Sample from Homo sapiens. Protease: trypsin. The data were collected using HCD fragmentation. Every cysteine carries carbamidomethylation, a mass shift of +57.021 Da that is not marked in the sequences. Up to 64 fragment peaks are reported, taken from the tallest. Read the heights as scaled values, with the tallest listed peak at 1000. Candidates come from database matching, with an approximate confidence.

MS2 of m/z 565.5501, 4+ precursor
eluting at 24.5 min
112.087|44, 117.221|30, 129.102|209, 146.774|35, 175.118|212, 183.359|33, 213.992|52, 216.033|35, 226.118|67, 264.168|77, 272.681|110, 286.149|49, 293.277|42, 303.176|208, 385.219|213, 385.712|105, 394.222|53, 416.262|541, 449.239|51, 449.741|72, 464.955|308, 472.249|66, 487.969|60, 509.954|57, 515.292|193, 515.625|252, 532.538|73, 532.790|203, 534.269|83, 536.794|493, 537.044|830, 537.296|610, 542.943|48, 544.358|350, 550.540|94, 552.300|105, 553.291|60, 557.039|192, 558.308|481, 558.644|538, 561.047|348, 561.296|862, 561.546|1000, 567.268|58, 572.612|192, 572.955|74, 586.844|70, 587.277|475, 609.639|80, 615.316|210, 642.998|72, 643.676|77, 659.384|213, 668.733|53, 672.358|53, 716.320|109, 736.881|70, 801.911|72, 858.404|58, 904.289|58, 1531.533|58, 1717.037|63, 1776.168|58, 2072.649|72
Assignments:
175.118	y1 +R
303.176	y2 +Q
416.262	y3 +L
544.358	y4 +K
272.681	y4²⁺
659.384	y5 +D
394.222	y6²⁺ +Q
586.844	y9²⁺ +KKE
515.292	y12³⁺ +SQR
558.308	y13³⁺ +E
536.794	y17⁴⁺
472.249	b4
587.277	b5 +D
716.320	b6 +E
672.358	b11²⁺
736.881	b12²⁺ +E
534.269	b13³⁺ +Q
858.404	b14²⁺ +D
572.612	b14³⁺
615.316	b15³⁺ +K
286.149	y2-NH3
264.168	y4-NH3²⁺
385.219	y6-H2O²⁺
385.712	y6-NH3²⁺
449.741	y7-H2O²⁺
561.047	prec-H2O⁴⁺
561.296	prec-NH3⁴⁺
112.087	R-NH3 immonium
515.625	y12³⁺ isotope
537.044	y17⁴⁺ isotope
537.296	y17⁴⁺ 2nd isotope
558.644	y13³⁺ isotope
561.546	prec-NH3⁴⁺ isotope
Putative peptide: DSLRDESQRKKEQDKLQR (secure)
Elemental formula: C91H159N33O34 | Error: -0.6 ppm | Organism: Homo sapiens | Precursor neutral mass: 2258.171 Da | Residues the ladder does not order: S2-R4, S7-R9